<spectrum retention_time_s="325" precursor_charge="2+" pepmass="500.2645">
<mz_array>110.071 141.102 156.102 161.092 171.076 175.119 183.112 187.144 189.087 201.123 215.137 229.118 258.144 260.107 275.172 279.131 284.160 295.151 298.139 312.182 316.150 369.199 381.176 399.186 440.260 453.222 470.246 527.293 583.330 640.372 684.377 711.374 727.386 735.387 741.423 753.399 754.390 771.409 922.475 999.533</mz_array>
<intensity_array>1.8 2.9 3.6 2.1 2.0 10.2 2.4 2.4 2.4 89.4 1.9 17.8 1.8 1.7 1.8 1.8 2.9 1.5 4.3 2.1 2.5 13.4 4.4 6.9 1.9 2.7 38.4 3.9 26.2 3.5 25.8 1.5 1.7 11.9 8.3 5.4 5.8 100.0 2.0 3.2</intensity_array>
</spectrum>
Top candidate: DISTITGHR
Reliability: near certain
Mods: none
Molecular formula: C41H70N14O15
Calculated monoisotopic mass: 998.5145 Da
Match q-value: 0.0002
Measured neutral mass: 998.514 Da
Identified fragments: 175.119: y1 | 369.199: y3 | 470.246: y4 | 583.330: y5 | 684.377: y6 | 771.409: y7 | 229.118: b2 | 316.150: b3 | 295.151: y2-17 | 453.222: y4-17 | 753.399: y7-18 | 754.390: y7-17 | 298.139: b3-18 | 399.186: b4-18 | 201.123: a2 | 161.092: internal-ST-28 | 171.076: internal-ST-18 | 187.144: internal-TI-28 | 189.087: internal-ST | 215.137: internal-TI | 110.071: immonium H

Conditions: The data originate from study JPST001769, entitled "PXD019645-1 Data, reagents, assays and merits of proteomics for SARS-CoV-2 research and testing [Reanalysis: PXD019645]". The data also served to build spectral libraries for DIA and PRM assays of SARS-CoV-2 proteins. Enzyme used for proteolysis: trypsin. Analysis was carried out on Orbitrap Fusion Lumos.